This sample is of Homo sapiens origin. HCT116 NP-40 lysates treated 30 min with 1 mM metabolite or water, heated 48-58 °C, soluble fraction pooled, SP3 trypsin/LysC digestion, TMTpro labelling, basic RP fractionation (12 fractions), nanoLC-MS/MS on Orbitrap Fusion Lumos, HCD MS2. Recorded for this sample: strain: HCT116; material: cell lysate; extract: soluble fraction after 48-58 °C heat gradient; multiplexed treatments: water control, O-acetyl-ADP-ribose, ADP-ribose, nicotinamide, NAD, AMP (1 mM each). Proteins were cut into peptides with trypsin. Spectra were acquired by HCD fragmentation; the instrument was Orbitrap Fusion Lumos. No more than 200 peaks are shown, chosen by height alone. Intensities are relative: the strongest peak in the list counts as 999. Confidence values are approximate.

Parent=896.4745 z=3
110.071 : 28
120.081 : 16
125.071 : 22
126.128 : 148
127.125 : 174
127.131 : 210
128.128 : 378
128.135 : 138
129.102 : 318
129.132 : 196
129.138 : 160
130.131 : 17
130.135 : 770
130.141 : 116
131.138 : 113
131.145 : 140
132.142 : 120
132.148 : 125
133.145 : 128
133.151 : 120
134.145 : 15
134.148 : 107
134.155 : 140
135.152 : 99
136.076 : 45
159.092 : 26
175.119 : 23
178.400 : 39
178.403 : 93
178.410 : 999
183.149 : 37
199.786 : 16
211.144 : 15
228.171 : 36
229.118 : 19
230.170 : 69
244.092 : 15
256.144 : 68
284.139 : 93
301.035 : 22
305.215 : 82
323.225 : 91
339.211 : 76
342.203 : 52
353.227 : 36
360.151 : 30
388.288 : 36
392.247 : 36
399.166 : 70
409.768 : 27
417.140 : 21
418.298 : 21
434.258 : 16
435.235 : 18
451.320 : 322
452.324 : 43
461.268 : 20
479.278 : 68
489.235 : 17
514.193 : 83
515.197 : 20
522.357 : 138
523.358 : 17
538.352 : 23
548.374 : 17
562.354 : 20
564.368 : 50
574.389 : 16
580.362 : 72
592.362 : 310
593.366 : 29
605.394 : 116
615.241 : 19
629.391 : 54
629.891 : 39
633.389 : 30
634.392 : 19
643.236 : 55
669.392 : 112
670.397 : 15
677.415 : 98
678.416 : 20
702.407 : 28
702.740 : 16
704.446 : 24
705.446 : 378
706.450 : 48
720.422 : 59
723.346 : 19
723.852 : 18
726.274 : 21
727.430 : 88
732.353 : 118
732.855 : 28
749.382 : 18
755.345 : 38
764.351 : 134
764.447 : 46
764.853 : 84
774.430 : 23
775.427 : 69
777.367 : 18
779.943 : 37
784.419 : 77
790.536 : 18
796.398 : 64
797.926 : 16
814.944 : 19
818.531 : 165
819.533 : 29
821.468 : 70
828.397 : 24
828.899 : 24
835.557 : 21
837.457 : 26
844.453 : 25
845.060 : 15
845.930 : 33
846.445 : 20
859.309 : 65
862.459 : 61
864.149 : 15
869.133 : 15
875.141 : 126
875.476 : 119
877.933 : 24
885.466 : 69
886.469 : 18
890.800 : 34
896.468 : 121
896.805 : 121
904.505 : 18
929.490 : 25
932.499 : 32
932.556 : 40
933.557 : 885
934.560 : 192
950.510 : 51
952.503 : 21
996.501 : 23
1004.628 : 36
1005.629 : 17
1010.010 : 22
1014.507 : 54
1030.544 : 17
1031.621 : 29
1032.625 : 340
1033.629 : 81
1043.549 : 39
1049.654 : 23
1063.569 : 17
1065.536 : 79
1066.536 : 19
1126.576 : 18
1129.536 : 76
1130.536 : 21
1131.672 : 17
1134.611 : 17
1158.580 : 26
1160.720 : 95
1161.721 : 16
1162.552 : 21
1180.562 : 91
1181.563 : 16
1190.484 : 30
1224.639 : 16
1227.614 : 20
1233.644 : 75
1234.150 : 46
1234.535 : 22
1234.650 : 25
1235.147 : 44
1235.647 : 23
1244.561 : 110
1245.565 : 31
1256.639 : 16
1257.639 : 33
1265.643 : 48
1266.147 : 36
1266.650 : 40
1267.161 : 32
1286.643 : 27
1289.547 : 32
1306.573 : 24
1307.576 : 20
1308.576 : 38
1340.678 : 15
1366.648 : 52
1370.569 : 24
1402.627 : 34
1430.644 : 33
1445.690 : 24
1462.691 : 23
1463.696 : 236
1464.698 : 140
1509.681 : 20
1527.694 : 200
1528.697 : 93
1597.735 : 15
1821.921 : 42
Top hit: SSILLDVK[TMTpro]PWDDETDM[Oxidation]AK[TMTpro] [99%]
Mods: a TMTpro tag on K8, oxidation on M16 and a TMTpro tag on K18; Formula: C106[13C]14H193N23[15N]4O39S; Monoisotopic mass: 2686.4021 Da; Error: -0.2 ppm; Bond coverage: 10 of 17; Protein match: Elongation factor 1-beta (EEF1B2, P24534); Residues: 140-157
Peak assignments: 126.13 -> reporter, 127.13 -> reporter, 127.13 -> reporter, 128.13 -> reporter, 128.14 -> reporter, 129.13 -> reporter, 129.14 -> reporter, 130.13 -> reporter, 130.14 -> reporter, 130.14 -> reporter, 131.14 -> reporter, 131.15 -> reporter, 132.14 -> reporter, 132.15 -> reporter, 133.15 -> reporter, 133.15 -> reporter, 134.15 -> reporter, 134.15 -> reporter, 134.16 -> reporter, 135.15 -> reporter, 159.09 -> imm. W, 305.22 -> tag ion, 451.32 -> y1, 452.32 -> y1 M+1, 522.36 -> y2, 523.36 -> y2 M+1, 605.39 -> y3-CH4SO, 629.39 -> b9++, 629.89 -> b9++ M+1, 669.39 -> y3, 670.40 -> y3 M+1, 720.42 -> y4-CH4SO, 732.35 -> y10-CH4SO++, 732.86 -> y10-CH4SO++ M+1, 755.35 -> y10-H2O++, 764.35 -> y10++, 764.85 -> y10++ M+1, 779.94 -> b11++, 784.42 -> y4, 821.47 -> y5-CH4SO, 837.46 -> b12++, 875.14 -> precursor-CH4SO+++, 875.48 -> precursor-CH4SO+++ M+1, 885.47 -> y5, 886.47 -> y5 M+1, 890.80 -> precursor-NH3+++, 896.47 -> precursor+++, 896.81 -> precursor+++ M+1, 950.51 -> y6-CH4SO, 952.50 -> b14++, 996.50 -> y6-H2O, 1010.01 -> b15++, 1014.51 -> y6, 1065.54 -> y7-CH4SO, 1066.54 -> y7-CH4SO M+1, 1129.54 -> y7, 1130.54 -> y7 M+1, 1160.72 -> b8, 1161.72 -> b8 M+1, 1180.56 -> y8-CH4SO, 1181.56 -> y8-CH4SO M+1, 1244.56 -> y8, 1245.57 -> y8 M+1, 1366.65 -> y9-CH4SO, 1430.64 -> y9, 1463.70 -> y10-CH4SO, 1464.70 -> y10-CH4SO M+1, 1509.68 -> y10-H2O, 1527.69 -> y10, 1528.70 -> y10 M+1